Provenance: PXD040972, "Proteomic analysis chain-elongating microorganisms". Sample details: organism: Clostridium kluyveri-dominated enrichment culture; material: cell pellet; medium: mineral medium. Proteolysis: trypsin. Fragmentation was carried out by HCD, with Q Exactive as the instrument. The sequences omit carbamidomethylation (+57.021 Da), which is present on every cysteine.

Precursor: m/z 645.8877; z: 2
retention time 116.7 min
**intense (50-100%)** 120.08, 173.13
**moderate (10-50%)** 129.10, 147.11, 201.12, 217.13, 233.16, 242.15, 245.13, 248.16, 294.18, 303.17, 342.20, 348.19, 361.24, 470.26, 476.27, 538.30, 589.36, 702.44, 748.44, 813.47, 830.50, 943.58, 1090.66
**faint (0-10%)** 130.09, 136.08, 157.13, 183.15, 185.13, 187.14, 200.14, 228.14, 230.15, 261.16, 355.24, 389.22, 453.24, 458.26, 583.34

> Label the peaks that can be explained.
147.11 [y1] | 248.16 [y2] | 361.24 [y3] | 476.27 [y4] | 589.36 [y5] | 702.44 [y6] | 830.50 [y7] | 943.58 [y8] | 1090.66 [y9] | 201.12 [b2] | 348.19 [b3] | 129.10 [y1-18] | 130.09 [y1-17] | 230.15 [y2-18] | 458.26 [y4-18] | 813.47 [y7-17] | 173.13 [a2] | 233.16 [internal LF-28] | 242.15 [internal IQ] | 261.16 [internal LF] | 342.20 [internal LLD] | 355.24 [internal IQL] | 389.22 [internal FIQ] | 470.26 [internal QLLD] | 120.08 [imm F]

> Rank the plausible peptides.
SLFIQLLDITK
Conf.: 0.99

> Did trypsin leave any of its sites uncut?
There are none.

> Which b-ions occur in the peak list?
b2 and b3.

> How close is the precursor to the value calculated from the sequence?
Theoretical m/z = 645.8870, thus error = +1.1 ppm.